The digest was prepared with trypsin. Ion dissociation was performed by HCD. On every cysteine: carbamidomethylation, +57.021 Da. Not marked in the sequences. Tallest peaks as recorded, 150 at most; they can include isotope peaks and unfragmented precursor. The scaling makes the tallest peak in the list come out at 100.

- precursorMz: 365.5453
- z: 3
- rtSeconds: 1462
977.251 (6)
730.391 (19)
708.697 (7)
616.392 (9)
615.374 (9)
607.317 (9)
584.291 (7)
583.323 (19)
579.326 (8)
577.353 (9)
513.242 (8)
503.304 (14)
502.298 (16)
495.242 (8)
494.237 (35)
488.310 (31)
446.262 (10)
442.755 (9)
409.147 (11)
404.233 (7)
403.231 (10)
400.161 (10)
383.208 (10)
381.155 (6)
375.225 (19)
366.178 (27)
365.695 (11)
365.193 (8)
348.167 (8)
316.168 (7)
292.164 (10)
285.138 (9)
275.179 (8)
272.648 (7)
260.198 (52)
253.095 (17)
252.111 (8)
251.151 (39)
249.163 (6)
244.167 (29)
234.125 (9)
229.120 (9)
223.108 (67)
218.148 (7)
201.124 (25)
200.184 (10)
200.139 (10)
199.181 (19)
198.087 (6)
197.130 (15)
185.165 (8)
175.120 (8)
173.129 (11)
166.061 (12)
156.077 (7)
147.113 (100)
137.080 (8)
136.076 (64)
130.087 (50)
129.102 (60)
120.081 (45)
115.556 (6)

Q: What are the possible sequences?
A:
1) LHDQIIDIK (near certain)

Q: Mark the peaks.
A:
  129.102 y1-H2O
  130.087 y1-NH3
  147.113 y1
  251.151 b2
  260.198 y2
  348.167 b3-H2O
  375.225 y3
  381.155 internal HDQ
  488.310 y4
  494.237 b4
  495.242 b4 isotope
  579.326 a5
  607.317 b5

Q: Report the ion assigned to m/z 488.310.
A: The ion observed at m/z 488.310 is y4. It represents the last 4 residues (IDIK), charge 1+.